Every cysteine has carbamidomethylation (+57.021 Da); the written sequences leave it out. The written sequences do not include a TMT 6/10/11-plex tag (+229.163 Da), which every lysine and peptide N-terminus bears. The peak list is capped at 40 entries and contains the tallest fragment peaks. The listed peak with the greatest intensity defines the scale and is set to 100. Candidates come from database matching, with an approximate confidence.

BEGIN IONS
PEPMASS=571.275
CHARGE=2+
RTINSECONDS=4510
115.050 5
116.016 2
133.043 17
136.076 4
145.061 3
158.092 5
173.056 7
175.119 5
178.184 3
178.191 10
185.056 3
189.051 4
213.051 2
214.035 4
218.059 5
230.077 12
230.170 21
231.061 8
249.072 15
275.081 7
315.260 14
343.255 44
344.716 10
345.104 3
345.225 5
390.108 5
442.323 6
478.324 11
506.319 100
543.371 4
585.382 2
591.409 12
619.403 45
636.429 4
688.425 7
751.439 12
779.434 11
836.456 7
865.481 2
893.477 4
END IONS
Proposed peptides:
* LYLCGGDD [very high]
Mods: only the fixed ones
Calculated mass: 1140.5324 Da
Backbone bonds with an ion: 6 of 7
Observed mass: 1140.535 Da
Termini: one end was not made by the enzyme
Order not shown by the fragments: none
What each peak is: 506.319 b2; 619.403 b3; 343.255 b1; 230.170 cleaved tag; 133.043 imm. C(cam); 249.072 y2; 315.260 a1; 230.077 GGD internal; 751.439 a4; 591.409 a3; 478.324 a2; 779.434 b4; 231.061 y2-H2O; 173.056 GD internal; 836.456 b5; 275.081 CGG internal; 115.050 GG internal; 390.108 CGGD internal; 218.059 CG internal; 136.076 imm. Y; 893.477 b6; 345.104 y4-H2O; 145.061 GD-CO internal; 865.481 a6

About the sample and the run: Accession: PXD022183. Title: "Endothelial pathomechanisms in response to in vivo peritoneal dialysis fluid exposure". Sampled organism(s): Homo sapiens. Protein digestion was performed with trypsin. The mass spectrometer used was Q Exactive, with HCD as the fragmentation method.